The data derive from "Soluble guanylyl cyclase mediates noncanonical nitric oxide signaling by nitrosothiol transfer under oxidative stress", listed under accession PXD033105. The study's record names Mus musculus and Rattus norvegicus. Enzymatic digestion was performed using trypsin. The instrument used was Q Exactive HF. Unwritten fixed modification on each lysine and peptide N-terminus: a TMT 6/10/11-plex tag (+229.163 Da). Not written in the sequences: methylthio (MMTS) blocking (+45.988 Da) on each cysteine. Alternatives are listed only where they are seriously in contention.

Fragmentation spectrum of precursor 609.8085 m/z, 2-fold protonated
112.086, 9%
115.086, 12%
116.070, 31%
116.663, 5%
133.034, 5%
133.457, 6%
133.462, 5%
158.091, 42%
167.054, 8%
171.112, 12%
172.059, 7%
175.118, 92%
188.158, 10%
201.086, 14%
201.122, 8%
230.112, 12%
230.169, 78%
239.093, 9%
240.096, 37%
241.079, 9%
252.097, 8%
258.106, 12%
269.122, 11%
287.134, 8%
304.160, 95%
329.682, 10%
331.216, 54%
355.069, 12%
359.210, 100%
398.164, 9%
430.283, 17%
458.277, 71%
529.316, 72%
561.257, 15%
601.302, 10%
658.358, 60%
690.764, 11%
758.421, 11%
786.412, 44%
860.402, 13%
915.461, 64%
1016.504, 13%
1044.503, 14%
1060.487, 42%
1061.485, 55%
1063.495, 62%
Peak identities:
y1 +R	175.12
y2 +E	304.16
y4 +QE	561.26
y7 +VAE	860.40
b1 +E	359.21
b2 +V	458.28
b3 +A	529.32
b4 +E	658.36
b5 +Q	786.41
b6 +E	915.46
b7 +E	1044.50
y1-NH3	158.09
y2-NH3	287.13
a1	331.22
a2	430.28
a5	758.42
a7	1016.50
p-NH3 2+	601.30
internal VA	171.11
internal AE	201.09
internal EQ-CO	230.11
internal EQ-H2O	240.10
internal EQ	258.11
imm. R-NH3	112.09
tag ion	230.17
Interpretation: EVAEQEER (99%)
PTMs: only the fixed ones
Elemental formula: C47[13C]4H84N13[15N]O20
Monoisotopic mass: 1217.6091 Da
Intensity explained: 74%
Cleavages seen: 7 of 7
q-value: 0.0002
Neutral mass: 1217.602 Da
Order not fixed by the main ion series: none